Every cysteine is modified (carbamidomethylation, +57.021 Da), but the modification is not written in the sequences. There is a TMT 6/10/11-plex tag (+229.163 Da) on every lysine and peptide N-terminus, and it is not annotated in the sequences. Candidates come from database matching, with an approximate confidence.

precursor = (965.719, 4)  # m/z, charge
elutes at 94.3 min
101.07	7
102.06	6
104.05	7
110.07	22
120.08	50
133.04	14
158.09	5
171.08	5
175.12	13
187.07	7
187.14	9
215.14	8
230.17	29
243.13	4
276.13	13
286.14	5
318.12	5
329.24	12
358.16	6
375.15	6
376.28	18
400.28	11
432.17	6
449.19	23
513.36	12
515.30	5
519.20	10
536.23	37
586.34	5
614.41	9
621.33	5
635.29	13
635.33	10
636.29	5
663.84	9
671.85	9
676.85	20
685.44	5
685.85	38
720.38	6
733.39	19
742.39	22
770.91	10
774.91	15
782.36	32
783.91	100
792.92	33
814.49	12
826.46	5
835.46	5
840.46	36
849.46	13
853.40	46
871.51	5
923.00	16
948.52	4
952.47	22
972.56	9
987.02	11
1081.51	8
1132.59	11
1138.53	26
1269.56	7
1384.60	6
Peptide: VAITAEGTCHTLTIFQCTLEDMGEVAFVSGGCR
Conf.: confident
Protein match: Obscurin (Obscn, A2AAJ9); Residues: 464-496; Species: Mus musculus
Fragment annotation:
101.07	7 (immonium Q)
102.06	6 (immonium E)
104.05	7 (immonium M)
110.07	22 (immonium H)
120.08	50 (immonium F)
133.04	14 (immonium C(cam))
158.09	5 (y1-NH3)
171.08	5 (unknown)
175.12	13 (y1)
187.07	7 (internal-EG)
187.14	9 (internal-IT-CO)
215.14	8 (internal-IT)
230.17	29 (tag ion)
243.13	4 (internal-LE)
276.13	13 (internal-FQ)
286.14	5 (internal-GEV)
318.12	5 (y2-NH3)
329.24	12 (b1)
358.16	6 (internal-LED)
375.15	6 (y3-NH3)
376.28	18 (unknown)
400.28	11 (b2)
432.17	6 (y4-NH3)
449.19	23 (y4)
513.36	12 (b3)
515.30	5 (unknown)
519.20	10 (y5-NH3)
536.23	37 (y5)
586.34	5 (unknown)
614.41	9 (b4)
621.33	5 (unknown)
635.29	13 (y6)
635.33	10 (b10^2+)
636.29	5 (unknown)
663.84	9 (unknown)
671.85	9 (unknown)
676.85	20 (b11-H2O^2+)
685.44	5 (b5)
685.85	38 (b11^2+)
720.38	6 (unknown)
733.39	19 (b12-H2O^2+)
742.39	22 (b12^2+)
770.91	10 (unknown)
774.91	15 (unknown)
782.36	32 (y7)
783.91	100 (b13-H2O^2+)
792.92	33 (b13^2+)
814.49	12 (b6)
826.46	5 (unknown)
835.46	5 (unknown)
840.46	36 (b14-H2O^2+)
849.46	13 (b14^2+)
853.40	46 (y8)
871.51	5 (b7)
923.00	16 (b15^2+)
948.52	4 (unknown)
952.47	22 (y9)
972.56	9 (b8)
987.02	11 (b16^2+)
1081.51	8 (y10)
1132.59	11 (b9)
1138.53	26 (y11)
1269.56	7 (unknown)
1384.60	6 (y13)

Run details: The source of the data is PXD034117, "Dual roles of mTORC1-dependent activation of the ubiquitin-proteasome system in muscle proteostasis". Derived from Mus musculus. Conditions of this sample: material: skeletal muscle. The protease here was trypsin. Instrument of acquisition: Q Exactive HF.